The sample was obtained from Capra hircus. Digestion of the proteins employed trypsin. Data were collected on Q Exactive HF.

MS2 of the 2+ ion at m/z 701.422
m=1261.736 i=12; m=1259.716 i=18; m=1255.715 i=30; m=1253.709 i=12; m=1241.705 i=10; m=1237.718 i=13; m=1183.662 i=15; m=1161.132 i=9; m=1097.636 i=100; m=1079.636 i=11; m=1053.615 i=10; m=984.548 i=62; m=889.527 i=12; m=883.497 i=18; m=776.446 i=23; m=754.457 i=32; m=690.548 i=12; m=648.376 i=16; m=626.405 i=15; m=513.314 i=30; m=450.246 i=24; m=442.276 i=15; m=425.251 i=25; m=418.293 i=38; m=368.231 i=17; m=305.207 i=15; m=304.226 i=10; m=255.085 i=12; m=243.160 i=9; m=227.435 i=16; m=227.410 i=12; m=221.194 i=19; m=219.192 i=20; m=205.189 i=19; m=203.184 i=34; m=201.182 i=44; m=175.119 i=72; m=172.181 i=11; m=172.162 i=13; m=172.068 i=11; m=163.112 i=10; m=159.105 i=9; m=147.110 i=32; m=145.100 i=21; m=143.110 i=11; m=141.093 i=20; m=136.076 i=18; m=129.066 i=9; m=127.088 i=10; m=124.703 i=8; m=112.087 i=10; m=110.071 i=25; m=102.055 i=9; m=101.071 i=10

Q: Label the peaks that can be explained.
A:
  175.12 y1+
  442.28 y4+
  513.31 y5+
  754.46 y7+
  883.50 y8+
  984.55 y9+
  418.29 b1+
  776.45 b4+
  889.53 b5+
  368.23 y3-NH3+
  425.25 y4-NH3+
  129.07 internal AG
  101.07 Imm-Q
  102.06 Imm-E
  112.09 Imm-R-NH3

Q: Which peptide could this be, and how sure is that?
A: [iTRAQ8plex]-LTEQLAGPLR
Estimated probability: 0.99

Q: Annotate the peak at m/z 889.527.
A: m/z 889.527 is assigned as b5+, that is, the first 5 residues (LTEQL), charge 1+.

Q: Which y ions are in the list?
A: y1, y4, y5, y7, y8 and y9.

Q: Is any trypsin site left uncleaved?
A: The peptide contains none.